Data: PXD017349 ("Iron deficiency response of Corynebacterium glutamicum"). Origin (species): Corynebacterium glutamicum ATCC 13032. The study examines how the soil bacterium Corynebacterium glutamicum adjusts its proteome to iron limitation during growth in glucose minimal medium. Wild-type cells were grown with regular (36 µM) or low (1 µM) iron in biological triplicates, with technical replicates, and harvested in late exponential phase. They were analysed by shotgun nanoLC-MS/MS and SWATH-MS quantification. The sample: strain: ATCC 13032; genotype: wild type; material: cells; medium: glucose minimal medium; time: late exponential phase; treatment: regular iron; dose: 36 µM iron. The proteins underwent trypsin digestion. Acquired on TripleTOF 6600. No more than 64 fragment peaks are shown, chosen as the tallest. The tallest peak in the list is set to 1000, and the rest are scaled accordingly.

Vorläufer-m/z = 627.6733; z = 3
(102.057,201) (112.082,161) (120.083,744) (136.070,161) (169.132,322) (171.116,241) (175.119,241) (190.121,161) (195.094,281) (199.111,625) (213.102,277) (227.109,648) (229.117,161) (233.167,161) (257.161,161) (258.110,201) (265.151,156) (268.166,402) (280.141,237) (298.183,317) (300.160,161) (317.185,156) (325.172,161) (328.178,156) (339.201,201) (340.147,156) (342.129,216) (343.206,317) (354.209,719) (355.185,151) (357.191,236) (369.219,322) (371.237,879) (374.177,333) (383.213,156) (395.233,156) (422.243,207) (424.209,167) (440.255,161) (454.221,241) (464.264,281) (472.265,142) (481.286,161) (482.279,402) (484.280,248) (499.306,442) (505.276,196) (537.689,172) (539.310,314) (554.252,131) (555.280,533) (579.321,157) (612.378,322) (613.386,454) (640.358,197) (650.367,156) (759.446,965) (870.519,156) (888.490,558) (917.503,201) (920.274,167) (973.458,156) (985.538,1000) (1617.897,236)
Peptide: TPVAADLIDPEFIQPVR (confidence 99%)
PTMs: none | Formula: C86H137N21O26 | Theoretical neutral mass: 1880.0044 Da | Intensity explained: 55% | Backbone bonds with an ion: 11 of 16 | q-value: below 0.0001 | From protein: DUF3071 domain-containing protein (Cgl0827, Q8NS52) | Protein positions: 215-231 | Organism: Corynebacterium glutamicum | Order not shown by the fragments: T1-P2, V3-A4, L7-D9, P15-V16
Assigned peaks: 175.119 y1 | 371.237 y3 | 499.306 y4 | 612.378 y5 | 759.446 y6 | 888.490 y7 | 985.538 y8 | 199.111 b2 | 369.219 b4 | 440.255 b5 | 555.280 b6 | 257.161 y2-NH3 | 354.209 y3-NH3 | 481.286 y4-H2O | 482.279 y4-NH3 | 298.183 y5-NH3++ | 484.280 y8-H2O++ | 422.243 b5-H2O | 171.116 a2 | 229.117 int. DL | 258.110 int. AAD | 268.166 int. PVA | 339.201 int. IQP | 342.129 int. DPE | 120.083 imm. F